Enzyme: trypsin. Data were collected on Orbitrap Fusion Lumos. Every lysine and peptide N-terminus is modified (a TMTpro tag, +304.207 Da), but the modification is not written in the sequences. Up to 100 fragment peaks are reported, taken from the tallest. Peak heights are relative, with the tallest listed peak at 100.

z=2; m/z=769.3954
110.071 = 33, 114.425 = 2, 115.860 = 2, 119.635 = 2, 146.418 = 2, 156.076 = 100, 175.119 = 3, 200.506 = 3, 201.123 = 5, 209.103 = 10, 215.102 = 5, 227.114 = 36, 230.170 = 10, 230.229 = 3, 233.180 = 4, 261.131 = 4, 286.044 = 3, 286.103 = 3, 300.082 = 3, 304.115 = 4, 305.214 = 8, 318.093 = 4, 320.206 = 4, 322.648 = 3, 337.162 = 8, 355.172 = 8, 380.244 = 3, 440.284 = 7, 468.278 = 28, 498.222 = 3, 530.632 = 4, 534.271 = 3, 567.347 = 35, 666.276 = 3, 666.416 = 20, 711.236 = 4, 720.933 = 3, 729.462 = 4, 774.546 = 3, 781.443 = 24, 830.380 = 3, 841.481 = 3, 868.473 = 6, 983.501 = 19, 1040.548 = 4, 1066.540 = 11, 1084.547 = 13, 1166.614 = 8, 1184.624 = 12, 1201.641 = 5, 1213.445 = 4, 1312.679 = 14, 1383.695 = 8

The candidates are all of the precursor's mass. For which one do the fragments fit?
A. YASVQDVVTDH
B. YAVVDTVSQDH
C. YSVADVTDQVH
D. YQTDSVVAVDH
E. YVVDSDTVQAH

Candidate E: YVVDSDTVQAH. Per candidate, the matched b and y ions number 2 for A, 2 for B, 4 for C, 2 for D and 10 for E.

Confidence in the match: very high, 99%
Peak assignments:
* 110.071 = immonium H
* 156.076 = y1
* 201.123 = int TV
* 209.103 = y2-H2O
* 215.102 = int VD
* 227.114 = y2
* 286.103 = int SDT-H2O
* 300.082 = int DSD-H2O
* 304.115 = int SDT
* 305.214 = tag ion
* 318.093 = int DSD
* 337.162 = y3-H2O
* 355.172 = y3
* 440.284 = a1
* 468.278 = b1
* 567.347 = b2
* 666.416 = b3
* 781.443 = b4
* 868.473 = b5
* 983.501 = b6
* 1066.540 = b7-H2O
* 1084.547 = b7